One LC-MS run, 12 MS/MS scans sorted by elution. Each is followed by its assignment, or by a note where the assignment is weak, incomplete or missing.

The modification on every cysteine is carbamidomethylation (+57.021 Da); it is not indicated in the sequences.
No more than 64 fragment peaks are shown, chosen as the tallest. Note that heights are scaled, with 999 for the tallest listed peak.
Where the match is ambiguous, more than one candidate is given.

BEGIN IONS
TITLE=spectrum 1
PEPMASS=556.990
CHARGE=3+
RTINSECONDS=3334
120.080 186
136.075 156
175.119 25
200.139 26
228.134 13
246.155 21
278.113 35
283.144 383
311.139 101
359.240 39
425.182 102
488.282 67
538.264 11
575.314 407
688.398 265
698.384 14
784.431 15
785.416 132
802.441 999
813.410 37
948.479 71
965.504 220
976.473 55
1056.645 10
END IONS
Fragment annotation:
1056.645 → y11+
Shortlist:
1. DADVIVSAVGKPGLVTK (0.60)
Likely co-fragmented peptide: FYNLSEIAR/2 at m/z 556.79, with y1+ 175.119, y2+ 246.155, b2+ 311.139, y3+ 359.240, b3+ 425.182, y4+ 488.282, b4+ 538.264, y5+ 575.314, y6+ 688.398, y7+ 802.441, y8+ 965.504

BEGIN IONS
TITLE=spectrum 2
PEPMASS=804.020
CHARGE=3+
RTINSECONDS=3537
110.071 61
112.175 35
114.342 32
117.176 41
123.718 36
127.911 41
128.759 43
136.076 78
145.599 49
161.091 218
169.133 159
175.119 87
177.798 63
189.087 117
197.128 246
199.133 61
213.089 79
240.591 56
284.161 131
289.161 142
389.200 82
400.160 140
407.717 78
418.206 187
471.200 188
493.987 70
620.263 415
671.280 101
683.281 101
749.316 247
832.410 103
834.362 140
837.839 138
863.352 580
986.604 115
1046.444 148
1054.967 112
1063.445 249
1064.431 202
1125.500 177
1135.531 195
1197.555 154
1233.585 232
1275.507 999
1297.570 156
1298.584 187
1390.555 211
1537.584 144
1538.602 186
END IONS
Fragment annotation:
110.071 → Imm-H
136.076 → Imm-Y
161.091 → a2+
175.119 → y1+
189.087 → b2+
213.089 → internal-DP
284.161 → b3-H2O+
289.161 → y2+
389.200 → b4+
400.160 → internal-HFD
418.206 → y3+
471.200 → internal-AHFD
620.263 → y5+
749.316 → y6+
837.839 → y14++
863.352 → y7+
1046.444 → y18-NH3++
1063.445 → y9+
1135.531 → b10+
1275.507 → y11+
1390.555 → y12+
1537.584 → y13+
Shortlist:
1. TSLSYIAHFDPDAENESDENR (0.99)

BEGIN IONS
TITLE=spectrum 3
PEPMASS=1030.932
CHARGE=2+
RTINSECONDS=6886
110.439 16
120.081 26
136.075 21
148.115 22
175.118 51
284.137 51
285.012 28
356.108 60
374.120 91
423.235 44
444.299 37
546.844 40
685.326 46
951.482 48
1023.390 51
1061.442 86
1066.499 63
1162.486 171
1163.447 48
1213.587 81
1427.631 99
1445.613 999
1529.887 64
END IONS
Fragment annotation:
120.081 → Imm-F
175.118 → y1+
284.137 → internal-PW
356.108 → b3-H2O+
374.120 → b3+
423.235 → y3+
685.326 → y5+
1061.442 → y8+
1162.486 → y9+
1445.613 → y11+
Shortlist:
1. EEDLEPWTSCEFDFTR (0.90)

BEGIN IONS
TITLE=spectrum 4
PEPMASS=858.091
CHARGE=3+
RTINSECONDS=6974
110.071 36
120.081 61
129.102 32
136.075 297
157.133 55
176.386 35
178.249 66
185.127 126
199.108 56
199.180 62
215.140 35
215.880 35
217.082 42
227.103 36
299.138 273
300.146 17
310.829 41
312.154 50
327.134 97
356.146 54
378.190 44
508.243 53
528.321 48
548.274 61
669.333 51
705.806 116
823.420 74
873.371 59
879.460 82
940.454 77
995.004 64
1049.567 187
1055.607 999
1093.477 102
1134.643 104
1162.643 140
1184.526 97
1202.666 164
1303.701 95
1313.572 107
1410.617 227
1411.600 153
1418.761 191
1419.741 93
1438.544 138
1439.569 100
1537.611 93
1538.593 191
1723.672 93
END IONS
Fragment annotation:
110.071 → Imm-H
120.081 → Imm-F
199.180 → a2+
356.146 → internal-PEE
705.806 → y11++
879.460 → b8+
940.454 → y7+
1049.567 → b10+
1162.643 → b11+
1184.526 → y9+
1313.572 → y10+
1410.617 → y11+
Shortlist:
1. IIEITDHGIGIPEEDQDFIFDR (0.90)

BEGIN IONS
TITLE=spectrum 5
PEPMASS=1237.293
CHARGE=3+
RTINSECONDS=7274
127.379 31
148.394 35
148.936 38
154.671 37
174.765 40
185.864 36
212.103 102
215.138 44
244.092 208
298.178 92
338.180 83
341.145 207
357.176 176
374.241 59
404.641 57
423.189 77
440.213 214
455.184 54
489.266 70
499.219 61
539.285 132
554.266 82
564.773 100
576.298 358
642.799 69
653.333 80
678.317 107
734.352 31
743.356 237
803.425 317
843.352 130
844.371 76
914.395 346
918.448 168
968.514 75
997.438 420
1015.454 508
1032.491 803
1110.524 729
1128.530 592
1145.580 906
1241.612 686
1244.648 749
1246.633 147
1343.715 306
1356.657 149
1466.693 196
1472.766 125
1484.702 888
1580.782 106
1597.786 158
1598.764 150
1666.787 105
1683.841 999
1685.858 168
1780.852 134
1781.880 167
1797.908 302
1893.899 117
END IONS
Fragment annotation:
212.103 → internal-NP
215.138 → internal-TL
244.092 → internal-NE
338.180 → b3+
341.145 → internal-PNE
357.176 → internal-LNE
374.241 → y3+
440.213 → internal-PNEV
489.266 → y4+
499.219 → b9-H2O++
539.285 → internal-PNEVV
564.773 → b10++
576.298 → y5+
734.352 → b13-NH3++
803.425 → y7+
843.352 → b7+
914.395 → b8+
918.448 → y8+
997.438 → b9-H2O+
1015.454 → b9+
1032.491 → y9+
1110.524 → b10-H2O+
1128.530 → b10+
1145.580 → y10+
1241.612 → b11+
1244.648 → y11+
1343.715 → y12+
1466.693 → b13-H2O+
1472.766 → y13+
1484.702 → b13+
1580.782 → b14-NH3+
1597.786 → b14+
1683.841 → y15+
1780.852 → y16-NH3+
1781.880 → b16-H2O+
1797.908 → y16+
Shortlist:
1. VTHFNDEATLLNEITTINPNEVVINDNISDNLK (0.99)

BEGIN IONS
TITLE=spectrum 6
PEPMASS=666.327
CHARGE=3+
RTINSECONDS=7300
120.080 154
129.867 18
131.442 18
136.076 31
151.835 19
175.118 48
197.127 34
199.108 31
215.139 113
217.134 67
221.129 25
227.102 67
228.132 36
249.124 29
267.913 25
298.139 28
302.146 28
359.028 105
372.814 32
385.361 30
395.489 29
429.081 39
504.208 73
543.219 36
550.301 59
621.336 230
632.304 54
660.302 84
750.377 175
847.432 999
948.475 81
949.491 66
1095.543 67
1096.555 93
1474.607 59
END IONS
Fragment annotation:
120.080 → Imm-F
175.118 → y1+
199.108 → internal-TP
215.139 → a2+
221.129 → internal-FT-CO
227.102 → internal-PE
249.124 → internal-FT
298.139 → internal-PEA
504.208 → internal-PFGSD
550.301 → y4+
621.336 → y5+
750.377 → y6+
847.432 → y7+
948.475 → y8+
1095.543 → y9+
Shortlist:
1. ELPFGSDGVFTPEAFVER (0.90)

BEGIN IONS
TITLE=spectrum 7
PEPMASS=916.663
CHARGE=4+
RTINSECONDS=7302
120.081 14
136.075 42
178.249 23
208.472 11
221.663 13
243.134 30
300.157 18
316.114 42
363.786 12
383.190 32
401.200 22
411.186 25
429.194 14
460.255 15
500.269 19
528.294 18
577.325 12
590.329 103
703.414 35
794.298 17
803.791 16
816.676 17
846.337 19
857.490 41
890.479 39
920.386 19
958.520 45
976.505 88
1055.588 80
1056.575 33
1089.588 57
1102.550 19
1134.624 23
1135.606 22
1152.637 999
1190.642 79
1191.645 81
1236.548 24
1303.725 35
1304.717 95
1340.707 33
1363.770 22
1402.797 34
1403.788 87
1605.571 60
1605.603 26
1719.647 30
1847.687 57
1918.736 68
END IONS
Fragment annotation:
136.075 → Imm-Y
243.134 → internal-IE
460.255 → y4+
528.294 → y11++
794.298 → b14-H2O++
857.490 → y9+
958.520 → y10+
1055.588 → y11+
1102.550 → y21-H2O++
1134.624 → y12-H2O+
1135.606 → y12-NH3+
1152.637 → y12+
1340.707 → y14+
1605.571 → b14+
1847.687 → b16+
1918.736 → b17+
Shortlist:
1. AQGNDEAHEMDEDYIEALEYGMPPTGGLGIGIDR (0.90)
Likely co-fragmented peptide: EEGIVLTISADLPFAQK/2 at m/z 916.00, with b3+ 316.114, b4+ 429.194, y5+ 590.329, y6+ 703.414, y9+ 976.505, y10+ 1089.588, y11+ 1190.642, y12+ 1303.725, y13+ 1402.797

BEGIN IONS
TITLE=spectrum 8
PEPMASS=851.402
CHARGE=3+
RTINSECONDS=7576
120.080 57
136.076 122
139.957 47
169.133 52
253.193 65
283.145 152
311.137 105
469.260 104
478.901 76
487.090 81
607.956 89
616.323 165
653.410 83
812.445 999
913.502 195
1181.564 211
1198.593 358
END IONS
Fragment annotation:
120.080 → Imm-F
136.076 → Imm-Y
283.145 → a2+
311.137 → b2+
469.260 → y3+
616.323 → y4+
812.445 → y6+
913.502 → y7+
1181.564 → y10-NH3+
1198.593 → y10+
Shortlist:
1. FYTEEGNWDLVGNNTPVFFFR (0.90)

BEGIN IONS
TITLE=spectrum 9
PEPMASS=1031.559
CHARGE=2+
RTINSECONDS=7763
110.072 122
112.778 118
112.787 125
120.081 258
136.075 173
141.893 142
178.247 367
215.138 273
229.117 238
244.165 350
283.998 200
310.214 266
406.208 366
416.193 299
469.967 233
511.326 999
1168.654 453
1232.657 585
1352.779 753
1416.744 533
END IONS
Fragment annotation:
120.081 → Imm-F
215.138 → internal-LT
244.165 → y2+
416.193 → b5-H2O+
511.326 → y5+
1232.657 → y12+
1416.744 → y14+
Shortlist:
1. TGAGFIVALTGAIM(ox)TMPGLPK (0.45)
2. TGAGFIVALTGAIMTM(ox)PGLPK (0.15)
These differ only in where the modification sits.

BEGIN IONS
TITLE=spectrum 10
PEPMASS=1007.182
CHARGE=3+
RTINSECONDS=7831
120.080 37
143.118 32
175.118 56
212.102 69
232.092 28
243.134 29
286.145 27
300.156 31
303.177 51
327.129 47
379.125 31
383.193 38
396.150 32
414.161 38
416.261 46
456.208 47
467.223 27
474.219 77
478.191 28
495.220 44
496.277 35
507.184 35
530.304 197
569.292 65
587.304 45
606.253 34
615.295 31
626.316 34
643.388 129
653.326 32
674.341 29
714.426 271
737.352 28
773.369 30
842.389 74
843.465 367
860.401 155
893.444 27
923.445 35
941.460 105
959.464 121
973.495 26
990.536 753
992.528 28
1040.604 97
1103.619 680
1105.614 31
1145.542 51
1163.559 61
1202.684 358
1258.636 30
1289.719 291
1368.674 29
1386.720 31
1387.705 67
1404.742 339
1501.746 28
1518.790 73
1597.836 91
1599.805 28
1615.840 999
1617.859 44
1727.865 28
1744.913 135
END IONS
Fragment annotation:
120.080 → Imm-F
175.118 → y1+
212.102 → internal-PN
232.092 → b3+
243.134 → internal-IE
300.156 → internal-GIE
303.177 → y2+
416.261 → y3+
456.208 → b5-H2O+
474.219 → b5+
530.304 → y4+
569.292 → b6-H2O+
587.304 → b6+
643.388 → y5+
674.341 → b7+
714.426 → y6+
842.389 → b9-H2O+
843.465 → y7+
860.401 → b9+
941.460 → b10-H2O+
959.464 → b10+
990.536 → y8+
1103.619 → y9+
1145.542 → b12-H2O+
1163.559 → b12+
1202.684 → y10+
1258.636 → b13-H2O+
1289.719 → y11+
1597.836 → y14-NH3+
Shortlist:
1. SGSIELSDAVFGIEPNNSVLFEAINLQR (0.99)

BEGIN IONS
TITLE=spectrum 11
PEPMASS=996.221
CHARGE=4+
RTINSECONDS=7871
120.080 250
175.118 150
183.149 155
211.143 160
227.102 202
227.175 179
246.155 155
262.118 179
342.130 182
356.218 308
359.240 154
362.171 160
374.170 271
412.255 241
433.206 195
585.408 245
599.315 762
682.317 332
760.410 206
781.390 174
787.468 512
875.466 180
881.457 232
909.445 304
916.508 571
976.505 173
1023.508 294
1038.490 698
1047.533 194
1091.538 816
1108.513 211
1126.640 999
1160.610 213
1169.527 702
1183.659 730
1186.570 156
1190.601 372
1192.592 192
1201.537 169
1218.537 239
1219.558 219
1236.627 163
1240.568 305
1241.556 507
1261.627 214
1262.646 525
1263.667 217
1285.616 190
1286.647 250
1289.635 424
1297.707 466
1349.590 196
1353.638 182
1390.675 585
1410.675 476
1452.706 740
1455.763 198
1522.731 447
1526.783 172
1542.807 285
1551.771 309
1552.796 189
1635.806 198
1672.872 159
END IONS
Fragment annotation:
120.080 → Imm-F
175.118 → y1+
246.155 → y2+
342.130 → internal-DPE
359.240 → y3+
362.171 → b3+
374.170 → internal-PEF
433.206 → b4+
585.408 → y5+
787.468 → y7+
909.445 → y17-NH3++
916.508 → y8+
1023.508 → y19++
1126.640 → y10+
1183.659 → y11+
1218.537 → b10+
1297.707 → y12+
1349.590 → b11+
1455.763 → y14+
1542.807 → y15+
Shortlist:
1. FVDAIQDEWNMVDPEFPNYESGTNGPLESDLLLAR (0.90)

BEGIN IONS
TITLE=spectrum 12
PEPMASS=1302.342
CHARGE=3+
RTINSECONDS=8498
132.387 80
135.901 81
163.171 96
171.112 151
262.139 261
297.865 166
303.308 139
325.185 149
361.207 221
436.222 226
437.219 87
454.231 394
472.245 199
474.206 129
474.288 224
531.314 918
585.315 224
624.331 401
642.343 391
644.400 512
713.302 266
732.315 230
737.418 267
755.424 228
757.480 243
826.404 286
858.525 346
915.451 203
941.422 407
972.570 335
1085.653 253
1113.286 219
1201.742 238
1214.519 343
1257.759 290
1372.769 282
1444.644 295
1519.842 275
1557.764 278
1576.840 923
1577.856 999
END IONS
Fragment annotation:
171.112 → internal-IG
262.139 → y2+
325.185 → internal-GIPG
361.207 → y3+
454.231 → b4-H2O+
472.245 → b4+
474.288 → y4+
531.314 → y5+
585.315 → b5+
624.331 → b6-H2O+
642.343 → b6+
644.400 → y6+
737.418 → b7-H2O+
755.424 → b7+
757.480 → y7+
858.525 → y8+
972.570 → y9+
1085.653 → y10+
1257.759 → y12+
1372.769 → y13+
1519.842 → y14+
1576.840 → y15+
1577.856 → y15+ isotope
Shortlist:
1. EIQTIGIPGTIDNDINGTDFTIGFDTALNTIIGLVDK (0.90)

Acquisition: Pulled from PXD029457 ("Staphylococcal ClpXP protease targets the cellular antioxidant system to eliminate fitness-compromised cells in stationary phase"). Sample source (organism): Staphylococcus aureus. Peptides were produced with trypsin as the protease. Recorded on Orbitrap Fusion Lumos.